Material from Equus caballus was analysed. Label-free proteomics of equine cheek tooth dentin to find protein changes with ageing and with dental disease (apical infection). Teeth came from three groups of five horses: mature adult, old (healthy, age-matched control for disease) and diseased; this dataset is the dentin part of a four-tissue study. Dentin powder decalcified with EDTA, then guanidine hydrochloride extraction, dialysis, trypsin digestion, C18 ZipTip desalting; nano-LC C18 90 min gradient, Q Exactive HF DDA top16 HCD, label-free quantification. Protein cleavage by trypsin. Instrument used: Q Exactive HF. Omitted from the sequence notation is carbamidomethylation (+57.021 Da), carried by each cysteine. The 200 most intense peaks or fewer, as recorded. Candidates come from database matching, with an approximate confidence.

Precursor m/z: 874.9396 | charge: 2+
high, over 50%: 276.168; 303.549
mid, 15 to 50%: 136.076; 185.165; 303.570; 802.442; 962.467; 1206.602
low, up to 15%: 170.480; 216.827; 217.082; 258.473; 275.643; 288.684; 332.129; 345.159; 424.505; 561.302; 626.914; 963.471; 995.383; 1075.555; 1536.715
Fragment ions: 276.17 -> y2 +TR; 561.30 -> y5 +LGD; 802.44 -> y8 +AGI; 962.47 -> y9 +C; 1075.56 -> y10 +L; 1206.60 -> y11 +M; 1536.72 -> y14 +SEN; 185.17 -> a2; 217.08 -> int. SE; 345.16 -> int. LCA; 963.47 -> y9 13C
Proposed peptide: LVSENMLCAGILGDTR [very likely, 90%]
Mods: only the fixed ones
Elemental formula: C72H125N21O25S2
Cleavages seen: 7 of 15
From protein: Vitamin K-dependent protein C (PROC, Q28380)
Peptide ends: one end was not made by the enzyme
Residues the ladder does not order: L1-V2, S3-N5, A9-I11, L12-D14, T15-R16